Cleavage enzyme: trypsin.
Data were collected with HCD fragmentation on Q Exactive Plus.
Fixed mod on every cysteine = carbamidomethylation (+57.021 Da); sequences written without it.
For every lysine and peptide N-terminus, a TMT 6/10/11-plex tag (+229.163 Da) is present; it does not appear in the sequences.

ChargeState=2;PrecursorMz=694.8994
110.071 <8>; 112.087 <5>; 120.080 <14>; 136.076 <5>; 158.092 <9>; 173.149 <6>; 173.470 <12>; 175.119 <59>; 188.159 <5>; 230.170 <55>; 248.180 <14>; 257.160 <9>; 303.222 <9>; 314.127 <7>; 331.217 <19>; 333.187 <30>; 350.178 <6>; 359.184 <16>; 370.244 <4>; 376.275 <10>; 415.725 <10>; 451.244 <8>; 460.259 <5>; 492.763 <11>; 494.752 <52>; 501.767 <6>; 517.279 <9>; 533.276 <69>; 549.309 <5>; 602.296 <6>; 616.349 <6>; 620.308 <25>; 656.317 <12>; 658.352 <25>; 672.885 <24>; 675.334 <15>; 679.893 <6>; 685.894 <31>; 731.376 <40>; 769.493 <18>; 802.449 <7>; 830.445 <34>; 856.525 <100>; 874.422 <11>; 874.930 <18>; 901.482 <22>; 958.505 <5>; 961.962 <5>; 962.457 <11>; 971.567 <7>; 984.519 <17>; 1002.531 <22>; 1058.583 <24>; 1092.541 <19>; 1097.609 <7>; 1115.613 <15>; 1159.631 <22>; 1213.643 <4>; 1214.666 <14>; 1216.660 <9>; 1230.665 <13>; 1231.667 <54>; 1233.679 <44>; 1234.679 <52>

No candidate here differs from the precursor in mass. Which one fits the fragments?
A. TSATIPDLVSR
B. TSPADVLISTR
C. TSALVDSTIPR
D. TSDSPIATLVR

D, TSDSPIATLVR. The counts of b and y ions that match are 5 for A, 5 for B, 5 for C and 11 for D.

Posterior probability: 99%
Ions assigned:
mz,ion
856.525,y8
533.276,b3
175.119,y1
230.170,tag ion
830.445,b6
685.894,parent-H2O 2+
620.308,b4
1058.583,y10
1002.531,b8
901.482,b7
331.217,b1
769.493,y7
984.519,b8-H2O
1115.613,b9
257.160,y2-NH3
303.222,a1
158.092,y1-NH3
802.449,a6
1097.609,b9-H2O
602.296,b4-H2O
112.087,R-NH3 immonium
370.244,y3-NH3